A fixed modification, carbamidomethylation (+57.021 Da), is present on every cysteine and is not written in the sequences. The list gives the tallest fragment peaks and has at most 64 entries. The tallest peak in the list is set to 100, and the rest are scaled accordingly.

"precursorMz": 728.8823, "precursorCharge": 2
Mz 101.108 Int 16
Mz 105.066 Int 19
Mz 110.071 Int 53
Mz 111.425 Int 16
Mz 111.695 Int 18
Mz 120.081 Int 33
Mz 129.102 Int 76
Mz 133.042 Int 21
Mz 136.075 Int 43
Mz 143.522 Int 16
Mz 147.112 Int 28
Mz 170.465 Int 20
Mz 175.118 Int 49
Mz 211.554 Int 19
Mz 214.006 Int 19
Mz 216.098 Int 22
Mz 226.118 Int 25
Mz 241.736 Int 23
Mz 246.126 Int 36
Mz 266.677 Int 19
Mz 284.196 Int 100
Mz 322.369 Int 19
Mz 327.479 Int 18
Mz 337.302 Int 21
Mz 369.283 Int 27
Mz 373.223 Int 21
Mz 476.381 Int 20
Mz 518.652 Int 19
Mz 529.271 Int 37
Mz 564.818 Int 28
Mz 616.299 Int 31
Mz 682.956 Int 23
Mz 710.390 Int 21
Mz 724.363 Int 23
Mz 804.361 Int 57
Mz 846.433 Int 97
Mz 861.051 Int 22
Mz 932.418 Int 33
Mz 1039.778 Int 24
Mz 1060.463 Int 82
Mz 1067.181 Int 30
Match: IGLIQQGMSPQER (confidence 0.99)
Mods: none | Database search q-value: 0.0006 | Species: Marchantia polymorpha | Observed mass: 1455.750 Da | Order not shown by the fragments: I1-L3, G7-M8, P10-E12
Marked peaks:
175.12	y1
529.27	y4
616.30	y5
804.36	y7
932.42	y8
1060.46	y9
284.20	b3

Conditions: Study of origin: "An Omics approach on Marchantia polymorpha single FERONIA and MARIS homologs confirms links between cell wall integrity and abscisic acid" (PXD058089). organism=Marchantia polymorpha. Sample conditions: run type: fraction series; material: thallus with rhizoids; pooled conditions: Tak-1, Tak-2, Mpfer-1, Mpmri-1; extract: strong cation exchange fractionation; fraction: SCX fraction 8. Digestion: trypsin. How were the spectra acquired? On Q Exactive Plus, using HCD.